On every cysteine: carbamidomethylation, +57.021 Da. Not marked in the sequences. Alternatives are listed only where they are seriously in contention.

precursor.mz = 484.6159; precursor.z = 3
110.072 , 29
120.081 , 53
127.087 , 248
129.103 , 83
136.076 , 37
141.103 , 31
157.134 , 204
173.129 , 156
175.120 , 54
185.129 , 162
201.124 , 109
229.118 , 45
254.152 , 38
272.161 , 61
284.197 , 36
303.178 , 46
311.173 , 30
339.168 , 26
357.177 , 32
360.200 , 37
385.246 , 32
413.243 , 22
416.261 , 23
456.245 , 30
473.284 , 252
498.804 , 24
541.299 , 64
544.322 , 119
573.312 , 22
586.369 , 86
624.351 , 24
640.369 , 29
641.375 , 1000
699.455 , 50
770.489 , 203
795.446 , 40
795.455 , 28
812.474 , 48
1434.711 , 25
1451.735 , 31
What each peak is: no ion series assigned
Possible identities: unassigned

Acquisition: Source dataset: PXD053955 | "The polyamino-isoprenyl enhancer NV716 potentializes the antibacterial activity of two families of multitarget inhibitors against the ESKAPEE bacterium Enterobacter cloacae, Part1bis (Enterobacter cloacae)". The sample was taken from Enterobacter cloacae. The sample: strain: ATCC 23355; material: cell lysate; extract: streptavidin enrichment of click-labelled proteins. The protease used was trypsin. Instrument | Q Exactive Plus. Multiply charged fragments may be listed at their singly charged m/z, since the data were charge-deconvoluted.